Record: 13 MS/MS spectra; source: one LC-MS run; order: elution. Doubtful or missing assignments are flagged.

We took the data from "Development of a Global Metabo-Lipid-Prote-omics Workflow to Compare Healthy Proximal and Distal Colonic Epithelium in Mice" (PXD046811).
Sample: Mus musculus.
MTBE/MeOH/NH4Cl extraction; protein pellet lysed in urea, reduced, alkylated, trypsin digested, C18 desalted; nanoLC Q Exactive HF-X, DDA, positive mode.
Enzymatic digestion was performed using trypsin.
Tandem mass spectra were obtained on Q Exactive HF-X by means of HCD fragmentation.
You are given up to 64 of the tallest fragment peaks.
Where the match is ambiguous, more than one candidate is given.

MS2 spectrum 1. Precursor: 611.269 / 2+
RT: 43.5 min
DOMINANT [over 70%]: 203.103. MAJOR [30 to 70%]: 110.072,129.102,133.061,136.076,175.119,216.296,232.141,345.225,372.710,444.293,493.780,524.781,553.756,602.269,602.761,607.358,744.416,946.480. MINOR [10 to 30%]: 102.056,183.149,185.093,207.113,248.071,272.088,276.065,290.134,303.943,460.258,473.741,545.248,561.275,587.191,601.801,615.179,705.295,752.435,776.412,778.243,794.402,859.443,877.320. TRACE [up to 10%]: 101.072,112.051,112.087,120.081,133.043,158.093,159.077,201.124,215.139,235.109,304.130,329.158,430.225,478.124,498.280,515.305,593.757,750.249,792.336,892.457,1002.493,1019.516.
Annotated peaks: y9^2 553.756, y5 607.358, y6 744.416, y1 175.119, y8 946.480, y4 444.293, imm H 110.072, y3 345.225, y2 232.141, y6^2 372.710, precursor-NH3^2 602.761, imm Y 136.076, precursor-H2O^2 602.269, b2 276.065, y7 859.443, b5 615.179, y8^2 473.741, b7 877.320, b6 778.243, a2 248.071, y9-NH3^2 545.248, a5 587.191, y1-NH3 158.093, y7^2 430.225, imm C(cam) 133.043, a6 750.249, imm R-NH3 112.087, b4 478.124
Matches: {"DC(+57.02)SDHYVLGR": 0.99}
Mods: carbamidomethylation on C2
Chemical formula: C50H76N16O18S
Intensity explained: 52%
Cleavages seen: 9 of 9

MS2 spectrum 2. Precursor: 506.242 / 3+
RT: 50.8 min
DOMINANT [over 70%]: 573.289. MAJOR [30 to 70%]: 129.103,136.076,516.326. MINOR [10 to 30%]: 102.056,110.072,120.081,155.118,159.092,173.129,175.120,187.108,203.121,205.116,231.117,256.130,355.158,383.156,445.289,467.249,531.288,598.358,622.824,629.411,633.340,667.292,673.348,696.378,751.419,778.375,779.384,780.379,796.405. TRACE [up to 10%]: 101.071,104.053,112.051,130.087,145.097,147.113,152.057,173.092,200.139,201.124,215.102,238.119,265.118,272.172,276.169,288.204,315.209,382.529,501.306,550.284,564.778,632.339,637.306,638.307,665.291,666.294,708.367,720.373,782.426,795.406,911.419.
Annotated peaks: imm F 120.081, y1 175.120, imm E 102.056, y5 708.367, imm M 104.053, y10^2 637.306
Matches: {"KDMGFTEEEFKR": 0.90}
Mods: none
Chemical formula: C66H101N17O22S
Intensity explained: 9%
Cleavages seen: 3 of 11

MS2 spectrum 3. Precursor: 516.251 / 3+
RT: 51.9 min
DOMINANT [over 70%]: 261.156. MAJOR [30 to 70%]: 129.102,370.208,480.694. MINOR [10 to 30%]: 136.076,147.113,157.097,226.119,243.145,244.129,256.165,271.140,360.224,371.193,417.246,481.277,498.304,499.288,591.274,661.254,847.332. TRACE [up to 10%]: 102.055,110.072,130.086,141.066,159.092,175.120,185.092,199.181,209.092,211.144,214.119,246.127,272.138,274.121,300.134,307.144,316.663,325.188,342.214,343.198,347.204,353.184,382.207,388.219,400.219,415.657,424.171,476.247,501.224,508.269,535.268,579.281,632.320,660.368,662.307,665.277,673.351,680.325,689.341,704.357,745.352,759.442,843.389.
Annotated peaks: imm Y 136.076, y5 591.274, b7 843.389, y4 476.247, y6 704.357, b6 680.325, y1 175.120, y3 347.204, imm E 102.055, b5 579.281
Matches: {"KGETYTYIDEATR": 0.90}
Mods: none
Chemical formula: C67H103N17O25
Intensity explained: 11%
Cleavages seen: 7 of 12

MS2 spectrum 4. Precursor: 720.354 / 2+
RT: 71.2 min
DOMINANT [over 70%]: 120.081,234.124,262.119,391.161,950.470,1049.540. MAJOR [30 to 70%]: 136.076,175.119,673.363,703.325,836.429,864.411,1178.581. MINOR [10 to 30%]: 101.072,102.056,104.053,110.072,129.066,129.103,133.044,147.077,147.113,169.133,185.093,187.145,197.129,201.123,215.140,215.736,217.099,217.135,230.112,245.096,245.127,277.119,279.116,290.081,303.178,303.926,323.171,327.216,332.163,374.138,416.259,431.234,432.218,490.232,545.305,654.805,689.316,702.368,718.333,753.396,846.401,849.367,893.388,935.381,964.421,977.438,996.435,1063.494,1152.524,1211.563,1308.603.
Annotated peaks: y7 950.470, a2 234.124, b2 262.119, b3 391.161, y8 1049.540, imm F 120.081, y9 1178.581, y1 175.119, y5 673.363, y6 836.429, imm Y 136.076, imm E 102.056, y4 545.305, imm Q 101.072, y3 416.259, y2 303.178, int(FE) 277.119, b3-NH3 374.138, b4 490.232
Matches: {"NFEVNYQELQR": 0.90}
Mods: none
Chemical formula: C63H94N18O21
Intensity explained: 54%
Cleavages seen: 9 of 10

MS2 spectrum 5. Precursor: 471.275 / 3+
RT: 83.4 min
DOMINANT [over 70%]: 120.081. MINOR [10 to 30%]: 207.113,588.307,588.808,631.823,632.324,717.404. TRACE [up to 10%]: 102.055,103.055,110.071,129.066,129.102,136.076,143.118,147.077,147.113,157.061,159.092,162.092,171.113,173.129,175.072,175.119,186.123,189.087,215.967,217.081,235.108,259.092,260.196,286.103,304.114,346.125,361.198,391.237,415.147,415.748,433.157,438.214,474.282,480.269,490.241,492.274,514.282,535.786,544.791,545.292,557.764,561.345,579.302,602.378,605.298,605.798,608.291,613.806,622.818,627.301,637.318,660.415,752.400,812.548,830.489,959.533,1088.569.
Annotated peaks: y1-H2O 129.102, imm Y 136.076, y5 561.345, b6 752.400, y2 260.196, y3 391.237, y1 147.113, a2 173.129, y6 660.415, b4 492.274
Matches: {"SLKYPYVAVMLK": 0.90}
Mods: none
Chemical formula: C68H110N14O16S
Intensity explained: 6%
Cleavages seen: 6 of 11
Probably co-isolated: FSSEELDKLWR (3+), giving y1 175.119, b2 235.108, y2 361.198, y3 474.282, y4 602.378, y5 717.404, y6 830.489, y7 959.533, y8 1088.569

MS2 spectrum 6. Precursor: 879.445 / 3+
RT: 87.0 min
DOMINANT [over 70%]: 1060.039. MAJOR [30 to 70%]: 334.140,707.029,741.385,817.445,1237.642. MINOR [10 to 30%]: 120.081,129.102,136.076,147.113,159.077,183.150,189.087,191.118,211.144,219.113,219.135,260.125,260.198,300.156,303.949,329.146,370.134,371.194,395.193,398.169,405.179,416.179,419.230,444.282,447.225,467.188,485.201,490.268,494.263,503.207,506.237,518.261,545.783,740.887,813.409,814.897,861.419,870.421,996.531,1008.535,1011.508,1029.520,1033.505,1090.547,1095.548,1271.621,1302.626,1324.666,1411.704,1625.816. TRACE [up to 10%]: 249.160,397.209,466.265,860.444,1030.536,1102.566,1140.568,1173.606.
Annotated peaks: y19^2 1060.039, b3 334.140, y7 817.445, int(PPEAV) 494.263, y9 1029.520, imm F 120.081, b5 518.261, b10 1011.508, y4 444.282, a2 191.118, b11-H2O 1090.547, y1 147.113, y1-H2O 129.102, b4 447.225, int(DLA) 300.156, y14^2 813.409, y14 1625.816, b2 219.113, a4 419.230, int(APPE) 395.193, y20^2 1095.548, a5 490.268, int(DLAP) 397.209
Matches: {"AFDLAPPEAVPQQKDPDPEFPTVK": 0.90}
Mods: none
Chemical formula: C121H182N28O38
Intensity explained: 43%
Cleavages seen: 9 of 23

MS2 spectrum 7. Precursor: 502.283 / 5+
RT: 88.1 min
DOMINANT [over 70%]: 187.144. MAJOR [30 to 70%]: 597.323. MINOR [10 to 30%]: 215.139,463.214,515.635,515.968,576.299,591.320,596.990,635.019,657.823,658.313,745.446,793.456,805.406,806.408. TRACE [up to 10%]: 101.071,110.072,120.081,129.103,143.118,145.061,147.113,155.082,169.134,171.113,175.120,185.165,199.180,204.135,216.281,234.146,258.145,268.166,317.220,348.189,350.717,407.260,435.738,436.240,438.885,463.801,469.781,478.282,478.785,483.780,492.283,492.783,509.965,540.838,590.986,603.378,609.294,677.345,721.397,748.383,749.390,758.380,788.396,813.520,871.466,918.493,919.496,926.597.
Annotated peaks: y11^2 657.823, y11^3 438.885, b8^2 463.801, b10^2 540.838, y6 721.397, b7^2 407.260, b8 926.597, b6^2 350.717, y10^2 609.294, b7 813.520, y1 175.120, imm H 110.072, b5 603.378, b6^3 234.146
Matches: {"HRIPVPILPGLPMNNHGNYIVR": 0.90}
Mods: none
Chemical formula: C114H183N35O27S
Intensity explained: 14%
Cleavages seen: 9 of 21
Probably co-isolated: TIEDLRDKILGATIDNSK (4+), giving y1 147.113, b2 215.139, y3 348.189, y4 463.214, y5 576.299, y6 677.345, y7 748.383, y8 805.406, y9 918.493

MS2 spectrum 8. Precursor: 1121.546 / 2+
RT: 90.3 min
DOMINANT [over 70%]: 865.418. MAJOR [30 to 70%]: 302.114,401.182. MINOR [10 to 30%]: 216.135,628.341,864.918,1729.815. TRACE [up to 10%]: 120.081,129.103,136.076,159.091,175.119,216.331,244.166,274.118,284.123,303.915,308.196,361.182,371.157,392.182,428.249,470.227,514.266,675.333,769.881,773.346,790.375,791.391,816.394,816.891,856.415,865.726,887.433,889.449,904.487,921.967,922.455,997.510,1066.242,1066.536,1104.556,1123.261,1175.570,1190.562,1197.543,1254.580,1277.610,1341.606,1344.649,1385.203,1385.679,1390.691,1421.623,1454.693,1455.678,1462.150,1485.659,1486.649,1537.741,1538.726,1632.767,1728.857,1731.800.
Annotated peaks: b3 401.182, b2 302.114, y15^2 864.918, y1-H2O 129.103, y2 244.166, b4 514.266, y14^2 13C 816.891, a2 274.118, int(IPP) 308.196, y14^2 816.394, imm W 159.091, imm F 120.081
Matches: {"DWVIPPISC(+57.02)PENEKGEFPK": 0.90}
Mods: carbamidomethylation on C9
Chemical formula: C102H152N24O31S
Intensity explained: 31%
Cleavages seen: 5 of 18

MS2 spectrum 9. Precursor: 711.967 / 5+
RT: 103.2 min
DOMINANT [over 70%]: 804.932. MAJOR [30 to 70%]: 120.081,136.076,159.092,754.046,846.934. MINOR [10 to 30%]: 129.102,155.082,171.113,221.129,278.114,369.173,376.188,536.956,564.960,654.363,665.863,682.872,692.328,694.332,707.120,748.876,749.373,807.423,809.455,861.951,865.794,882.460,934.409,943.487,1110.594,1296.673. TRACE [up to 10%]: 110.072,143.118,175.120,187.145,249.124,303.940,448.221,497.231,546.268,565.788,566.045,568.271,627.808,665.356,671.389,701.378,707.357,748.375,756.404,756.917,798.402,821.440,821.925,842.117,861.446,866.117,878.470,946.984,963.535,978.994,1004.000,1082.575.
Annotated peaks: imm W 159.092, y14^2 846.934, y20^3 754.046, imm Y 136.076, imm F 120.081, b11 1110.594, y12^2 13C 749.373, y15^2 882.460, y12^2 748.876, y14^3 564.960, b12 1296.673, int(PG) 155.082, y7 807.423, b8 809.455, y11^2 692.328, y6 694.332, int(PGVDQA) 568.271, y17^2 1004.000, y1 175.120, y9^2 546.268, imm H 110.072, b10 963.535, y10^2 627.808, y13^2 798.402
Matches: {"AALLTHTTPGFWPGVDQAPVLEYFHLTSHGHR": 0.90}
Mods: none
Chemical formula: C165H239N45O44
Intensity explained: 46%
Cleavages seen: 15 of 31

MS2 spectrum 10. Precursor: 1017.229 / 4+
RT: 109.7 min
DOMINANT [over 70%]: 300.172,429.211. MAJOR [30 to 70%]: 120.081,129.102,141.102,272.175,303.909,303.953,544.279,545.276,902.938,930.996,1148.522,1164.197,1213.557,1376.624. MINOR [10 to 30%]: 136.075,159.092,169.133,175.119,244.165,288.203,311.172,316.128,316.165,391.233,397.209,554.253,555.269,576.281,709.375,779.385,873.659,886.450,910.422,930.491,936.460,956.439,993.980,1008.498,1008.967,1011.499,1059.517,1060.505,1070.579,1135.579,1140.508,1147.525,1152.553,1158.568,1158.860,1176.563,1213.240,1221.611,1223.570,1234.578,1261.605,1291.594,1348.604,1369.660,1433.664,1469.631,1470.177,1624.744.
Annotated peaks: b2 300.172, b3 429.211, a2 272.175, y30^3 1164.197, imm F 120.081, y1-H2O 129.102, imm Y 136.075, y2 244.165, y3 391.233, y22^2 1348.604, b4 576.281, b7 886.450, y24^2 1433.664, int(PVN) 311.172, y31^3 1213.240, int(PVNNE) 554.253, imm W 159.092
Matches: {"LWEFPVNNEAGLDDDGSEFHEHIFLDKYLEDFPK": 0.60}

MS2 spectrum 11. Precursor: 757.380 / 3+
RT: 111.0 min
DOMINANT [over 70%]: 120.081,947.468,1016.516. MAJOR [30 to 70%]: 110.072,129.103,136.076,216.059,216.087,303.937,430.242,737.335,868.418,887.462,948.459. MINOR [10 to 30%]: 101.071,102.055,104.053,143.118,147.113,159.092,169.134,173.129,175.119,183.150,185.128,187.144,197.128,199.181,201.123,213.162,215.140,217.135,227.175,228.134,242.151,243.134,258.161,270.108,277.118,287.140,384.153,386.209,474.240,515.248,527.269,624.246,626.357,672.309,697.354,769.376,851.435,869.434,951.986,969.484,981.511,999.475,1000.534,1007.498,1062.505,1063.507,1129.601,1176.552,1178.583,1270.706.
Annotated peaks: y8 947.468, y1-H2O 129.103, b8 868.418, y6 737.335, imm M 104.053, y8^2 474.240, imm W 159.092, a2 258.161, y5 624.246, y2-NH3 201.123, y9 13C 1063.507, y10 1176.552, y1 147.113, b9 981.511, y9 1062.505, b6 672.309
Matches: {"WVDPSSPVLLNDPILC(+57.02)DMAK": 0.90}
Mods: carbamidomethylation on C16
Chemical formula: C101H160N24O31S2
Intensity explained: 29%
Cleavages seen: 9 of 19

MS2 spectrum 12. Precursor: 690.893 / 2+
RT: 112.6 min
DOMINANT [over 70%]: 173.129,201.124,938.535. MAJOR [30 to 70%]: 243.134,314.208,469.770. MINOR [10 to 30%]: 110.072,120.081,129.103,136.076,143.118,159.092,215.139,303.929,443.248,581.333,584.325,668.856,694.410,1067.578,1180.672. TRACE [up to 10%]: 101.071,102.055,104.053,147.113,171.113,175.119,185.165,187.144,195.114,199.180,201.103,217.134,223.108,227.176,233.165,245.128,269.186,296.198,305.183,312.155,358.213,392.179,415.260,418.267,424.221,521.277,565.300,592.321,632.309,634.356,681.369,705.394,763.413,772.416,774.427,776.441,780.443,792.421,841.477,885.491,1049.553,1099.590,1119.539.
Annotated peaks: b2 201.124, y8 938.535, a2 173.129, b3 314.208, y8^2 469.770, int(LE) 243.134, imm F 120.081, y1-H2O 129.103, y9 1067.578, y10 1180.672, y5 581.333, imm Y 136.076, int(LE-CO) 215.139, b4 443.248, y6 694.410, y7 841.477, int(PFIYLA) 705.394, y9-H2O 1049.553, y4 418.267, int(PFI) 358.213, int(PF) 245.128, int(PFIY) 521.277, y3 305.183, int(PFIYL) 634.356, int(PF-CO) 217.134, int(LL) 227.176, imm E 102.055, y1 147.113, b3-H2O 296.198, int(LL-CO) 199.180, int(FIY) 424.221
Matches: {"SLLEPFIYLASK": 0.99}
Mods: none
Chemical formula: C67H105N13O18
Intensity explained: 71%
Cleavages seen: 9 of 11

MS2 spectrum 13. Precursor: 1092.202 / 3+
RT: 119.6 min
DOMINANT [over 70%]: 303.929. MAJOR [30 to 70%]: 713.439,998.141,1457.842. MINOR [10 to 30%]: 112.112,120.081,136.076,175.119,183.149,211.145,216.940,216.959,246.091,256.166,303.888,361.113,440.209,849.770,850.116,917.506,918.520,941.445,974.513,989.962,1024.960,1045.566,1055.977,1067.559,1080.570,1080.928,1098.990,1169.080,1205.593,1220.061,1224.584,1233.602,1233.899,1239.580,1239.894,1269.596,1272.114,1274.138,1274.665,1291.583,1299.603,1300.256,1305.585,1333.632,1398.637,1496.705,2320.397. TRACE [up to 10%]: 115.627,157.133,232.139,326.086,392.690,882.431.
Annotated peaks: y18^2 989.962, y22^2 1220.061, y10 1045.566, y23^2 1269.596, b23^2 1272.114, y1 175.119, y20^2 1098.990, imm F 120.081, y24^2 1333.632
Matches: {"LGIPVEQVELSMGMSMDFQHAIEVGSTNVR": 0.90}
Mods: none
Chemical formula: C140H228N38O46S3
Intensity explained: 13%
Cleavages seen: 8 of 29